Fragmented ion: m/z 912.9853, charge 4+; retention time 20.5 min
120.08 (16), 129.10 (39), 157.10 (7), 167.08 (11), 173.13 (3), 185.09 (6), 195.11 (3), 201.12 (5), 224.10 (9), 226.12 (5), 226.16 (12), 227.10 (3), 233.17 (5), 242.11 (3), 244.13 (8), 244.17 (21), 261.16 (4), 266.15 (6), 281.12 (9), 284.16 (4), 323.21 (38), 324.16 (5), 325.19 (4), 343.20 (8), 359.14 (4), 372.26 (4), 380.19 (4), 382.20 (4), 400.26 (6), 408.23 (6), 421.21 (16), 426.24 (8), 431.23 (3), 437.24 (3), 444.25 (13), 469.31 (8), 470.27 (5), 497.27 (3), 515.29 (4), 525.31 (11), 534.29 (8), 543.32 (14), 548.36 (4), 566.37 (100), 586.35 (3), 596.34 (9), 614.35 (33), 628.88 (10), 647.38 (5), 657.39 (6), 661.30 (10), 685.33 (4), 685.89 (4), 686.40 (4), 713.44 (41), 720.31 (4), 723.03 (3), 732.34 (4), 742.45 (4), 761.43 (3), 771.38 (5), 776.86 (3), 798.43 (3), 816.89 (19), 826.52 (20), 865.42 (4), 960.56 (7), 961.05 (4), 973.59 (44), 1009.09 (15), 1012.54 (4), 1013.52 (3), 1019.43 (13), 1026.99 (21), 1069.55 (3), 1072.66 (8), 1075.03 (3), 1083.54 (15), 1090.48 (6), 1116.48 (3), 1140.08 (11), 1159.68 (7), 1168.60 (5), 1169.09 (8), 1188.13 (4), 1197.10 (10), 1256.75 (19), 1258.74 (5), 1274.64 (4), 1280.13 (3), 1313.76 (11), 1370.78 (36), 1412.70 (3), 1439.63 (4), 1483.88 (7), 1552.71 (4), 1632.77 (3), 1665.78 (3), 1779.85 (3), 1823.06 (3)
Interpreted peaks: 120.08 immonium F, 129.10 y1-H2O+, 157.10 internal PS-CO, 167.08 internal PS-H2O, 173.13 internal TV-CO, 185.09 internal PS, 195.11 internal PP, 201.12 internal TV, 224.10 internal GPS-H2O, 226.16 y2-H2O+, 227.10 internal PE, 233.17 internal FI-CO, 242.11 internal GPS, 244.13 internal DK, 244.17 y2+, 261.16 internal FI, 266.15 internal PSV-H2O, 284.16 internal PSV, 323.21 internal PPK, 324.16 internal PPE, 325.19 b3-H2O+, 343.20 b3+, 359.14 internal PTC[Carbamidomethyl], 372.26 y3+, 400.26 internal KTVA, 408.23 internal FIF, 421.21 internal PPPE, 426.24 b4-H2O+, 431.23 internal PSVF, 437.24 internal PPEL, 444.25 b4+, 469.31 y4+, 525.31 b5-H2O+, 534.29 internal PPPEL, 543.32 b5+, 566.37 y5+, 586.35 a6+, 596.34 b6-H2O+, 614.35 b6+, 628.88 y11++, 647.38 internal PPPELL, 657.39 y12++, 661.30 internal PSTC[Carbamidomethyl]SK, 685.89 y13++, 686.40 y13++ isotope, 713.44 y6+, 742.45 y14++, 798.43 b8+, 816.89 b15++, 826.52 y7+, 865.42 b16++, 960.56 y18++, 973.59 y8+, 1009.09 y19++, 1012.54 y28+++, 1026.99 b19++, 1072.66 y9+, 1075.03 b20-NH3++, 1083.54 b20++, 1140.08 b21++, 1159.68 y10+, 1168.60 b22++, 1188.13 y22++, 1197.10 b23++, 1256.75 y11+, 1274.64 b12+, 1280.13 b25-H2O++, 1313.76 y12+, 1370.78 y13+, 1483.88 y14+, 1632.77 b15+, 1823.06 y17+
Match: VDKTVAPSTC[Carbamidomethyl]SKPTC[Carbamidomethyl]PPPELLGGPSVFIFPPKPK
P(correct): 99%
Modifications: carbamidomethylation on C10 and carbamidomethylation on C15
Monoisotopic mass: 3647.9095 Da
Precursor mass error: +0.7 ppm
Explained intensity: 87%
Bonds covered: 23 of 33
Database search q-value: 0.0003
Precursor neutral mass: 3647.912 Da

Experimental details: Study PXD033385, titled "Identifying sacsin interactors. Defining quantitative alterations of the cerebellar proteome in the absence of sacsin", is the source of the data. Species listed for the study: Homo sapiens and Mus musculus. Sample conditions: strain: SH-SY5Y; material: SH-SY5Y cells differentiated into neurons; genotype: SACS knockout; treatment: anti-sacsin immunoprecipitation; extract: sacsin immunoprecipitation eluate; method: Q Exactive HF. enzyme=trypsin. Precursors were fragmented using HCD.